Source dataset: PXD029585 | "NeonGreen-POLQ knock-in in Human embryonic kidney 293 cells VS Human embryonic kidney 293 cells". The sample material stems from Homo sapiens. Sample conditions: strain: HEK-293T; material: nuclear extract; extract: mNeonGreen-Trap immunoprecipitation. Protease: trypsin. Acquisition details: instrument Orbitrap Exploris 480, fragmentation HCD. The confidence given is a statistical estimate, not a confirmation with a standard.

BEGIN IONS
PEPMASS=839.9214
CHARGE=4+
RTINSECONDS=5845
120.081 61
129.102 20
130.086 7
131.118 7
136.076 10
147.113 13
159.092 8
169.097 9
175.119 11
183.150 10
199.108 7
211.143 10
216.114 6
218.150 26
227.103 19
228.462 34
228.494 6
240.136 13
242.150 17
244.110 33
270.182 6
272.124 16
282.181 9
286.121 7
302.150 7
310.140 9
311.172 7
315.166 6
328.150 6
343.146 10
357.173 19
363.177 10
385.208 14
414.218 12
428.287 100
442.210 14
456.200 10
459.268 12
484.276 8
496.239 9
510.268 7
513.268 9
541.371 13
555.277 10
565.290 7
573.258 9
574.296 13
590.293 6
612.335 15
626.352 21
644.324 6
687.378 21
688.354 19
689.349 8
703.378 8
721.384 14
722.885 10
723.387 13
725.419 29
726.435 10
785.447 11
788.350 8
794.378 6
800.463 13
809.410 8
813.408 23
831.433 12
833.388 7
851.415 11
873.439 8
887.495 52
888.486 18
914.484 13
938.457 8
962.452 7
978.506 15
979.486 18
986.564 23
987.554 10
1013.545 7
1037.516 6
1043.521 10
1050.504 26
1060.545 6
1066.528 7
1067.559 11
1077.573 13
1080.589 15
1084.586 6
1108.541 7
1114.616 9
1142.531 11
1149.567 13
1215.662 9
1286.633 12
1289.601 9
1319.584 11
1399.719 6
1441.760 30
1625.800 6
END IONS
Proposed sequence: GWIPRLLEDFGDGGAFPEIHVAQYPLDMGR
ID confidence: highly likely
Mods: none; Theoretical neutral mass: 3355.6448 Da; Cleavages seen: 12 of 29; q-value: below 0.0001; From protein: SNW domain-containing protein 1 (SNW1, Q13573); Position in protein: 49-78; Measured neutral mass: 3355.656 Da; Residues whose order the peaks leave open: G1-W2, I3-D9, F10-D12, G13-F16, P17-I19, P25-D27, M28-G29
Annotation: 120.081 [Imm-F] | 136.076 [Imm-Y] | 159.092 [Imm-W] | 175.119 [y1] | 216.114 [a2] | 244.110 [b2] | 363.177 [y3] | 688.354 [y6] | 813.408 [y14++] | 833.388 [y7-H2O] | 851.415 [y7] | 962.452 [y8-NH3] | 979.486 [y8] | 1050.504 [y9] | 1080.589 [b9] | 1149.567 [y10] | 1286.633 [y11] | 1399.719 [b12] | 1625.800 [y14]